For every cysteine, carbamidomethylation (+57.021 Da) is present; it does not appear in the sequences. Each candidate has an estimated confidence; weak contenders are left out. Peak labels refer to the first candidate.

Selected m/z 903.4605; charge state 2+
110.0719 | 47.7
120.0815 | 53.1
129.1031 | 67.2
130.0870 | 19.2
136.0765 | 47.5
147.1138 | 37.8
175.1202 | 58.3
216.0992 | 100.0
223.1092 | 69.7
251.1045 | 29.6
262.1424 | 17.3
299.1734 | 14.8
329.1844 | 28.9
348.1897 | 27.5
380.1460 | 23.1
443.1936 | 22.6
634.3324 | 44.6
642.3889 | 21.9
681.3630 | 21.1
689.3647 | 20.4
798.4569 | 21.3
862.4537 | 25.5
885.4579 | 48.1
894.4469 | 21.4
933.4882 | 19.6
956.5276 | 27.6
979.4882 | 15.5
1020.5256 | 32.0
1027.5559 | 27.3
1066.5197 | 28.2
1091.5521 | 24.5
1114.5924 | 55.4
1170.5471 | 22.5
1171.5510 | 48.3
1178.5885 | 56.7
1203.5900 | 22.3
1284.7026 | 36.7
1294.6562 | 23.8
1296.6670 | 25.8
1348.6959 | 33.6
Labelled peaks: 175.1202 [y1 +R], 862.4537 [y7], 933.4882 [y8 +A], 1020.5256 [y9 +S], 1091.5521 [y10 +A], 1178.5885 [y11 +S], 1348.6959 [y13 +GL], 216.0992 [b2 +SQ], 329.1844 [b3 +L], 1114.5924 [b12], 798.4569 [y7-64], 956.5276 [y9-64], 1027.5559 [y10-64], 1284.7026 [y13-64], 894.4469 [precursor-18(2+)]
Best candidate: SQLQ(+0.98)GLSASAGLLEQM(+15.99)R
Estimated probability: 0.95
Close rivals: none
Mods: deamidation on Q4 and oxidation on M16; Formula: C74H128N22O28S; Mass error: +4.2 ppm; Bonds covered: 10 of 16; Species: Homo sapiens; Measured neutral mass: 1804.906 Da; Order not shown by the fragments: S1-Q2, G5-L6, G11-L12, L13-M16

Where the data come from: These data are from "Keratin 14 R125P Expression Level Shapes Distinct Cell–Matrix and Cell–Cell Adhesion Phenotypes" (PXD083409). The sample comes from Homo sapiens. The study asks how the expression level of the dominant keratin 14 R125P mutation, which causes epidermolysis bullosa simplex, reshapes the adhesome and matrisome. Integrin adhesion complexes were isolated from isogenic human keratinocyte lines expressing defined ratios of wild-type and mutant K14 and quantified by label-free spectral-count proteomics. Conditions of this sample: material: integrin adhesion complexes from keratinocytes; time: 72 h culture; extract: DTBP-crosslinked integrin adhesion complex isolation, in-gel trypsin digestion. Digested with trypsin. The mass spectrometer was Q Exactive HF.